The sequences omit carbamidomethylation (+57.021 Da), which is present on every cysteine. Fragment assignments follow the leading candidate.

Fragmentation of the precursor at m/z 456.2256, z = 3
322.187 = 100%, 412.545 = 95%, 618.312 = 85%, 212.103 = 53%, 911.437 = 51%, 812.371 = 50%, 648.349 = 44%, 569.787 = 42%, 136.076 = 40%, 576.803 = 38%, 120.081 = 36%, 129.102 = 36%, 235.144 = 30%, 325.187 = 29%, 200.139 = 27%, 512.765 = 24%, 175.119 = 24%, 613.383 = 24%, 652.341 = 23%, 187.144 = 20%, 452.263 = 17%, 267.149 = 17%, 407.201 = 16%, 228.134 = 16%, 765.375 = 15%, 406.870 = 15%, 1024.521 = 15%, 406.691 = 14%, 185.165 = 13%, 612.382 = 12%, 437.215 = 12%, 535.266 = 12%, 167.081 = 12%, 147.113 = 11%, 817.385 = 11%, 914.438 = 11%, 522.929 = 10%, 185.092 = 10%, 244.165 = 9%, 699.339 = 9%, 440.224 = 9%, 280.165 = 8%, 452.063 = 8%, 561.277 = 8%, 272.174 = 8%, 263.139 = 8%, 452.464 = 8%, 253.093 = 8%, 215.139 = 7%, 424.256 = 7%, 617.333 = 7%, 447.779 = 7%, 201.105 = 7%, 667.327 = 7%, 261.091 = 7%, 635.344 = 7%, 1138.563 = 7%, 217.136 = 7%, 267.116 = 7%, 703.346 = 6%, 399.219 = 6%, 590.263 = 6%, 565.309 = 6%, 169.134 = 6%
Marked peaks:
- y2, 322.187
- y10+++, 412.545
- y10++, 618.312
- y7, 911.437
- y6, 812.371
- y9++, 569.787
- F immonium, 120.081
- int. PNI, 325.187
- y8++, 512.765
- y1, 175.119
- y5, 652.341
- y8, 1024.521
- y6++, 406.691
- y3, 437.215
- y9-NH3++, 561.277
- int. PNIV, 424.256
- a2, 201.105
- y9, 1138.563
- y4, 565.309
Peptide candidates:
* MPNIVCSKDFR | 0.99
PTMs: only the fixed ones
Chemical formula: C58H95N17O17S2
Theoretical neutral mass: 1365.6533 Da
Error: +1.2 ppm
Backbone bonds with an ion: 10 of 10
Protein: L-lactate dehydrogenase (Ldhal6b, Q8BVP2)
Position in protein: 124-134
Observed mass: 1365.655 Da
Residues whose order the peaks leave open: none

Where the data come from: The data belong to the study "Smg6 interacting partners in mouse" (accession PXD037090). Sample source (organism): Mus musculus. Experimental condition: material: chromatoid body from testis; genotype: Smg6 germ-cell conditional knockout (Ngn3-Cre); extract: DDX4 immunoprecipitation (chromatoid body isolation). Protease used: trypsin. Run on LTQ Orbitrap Elite, fragmented with HCD.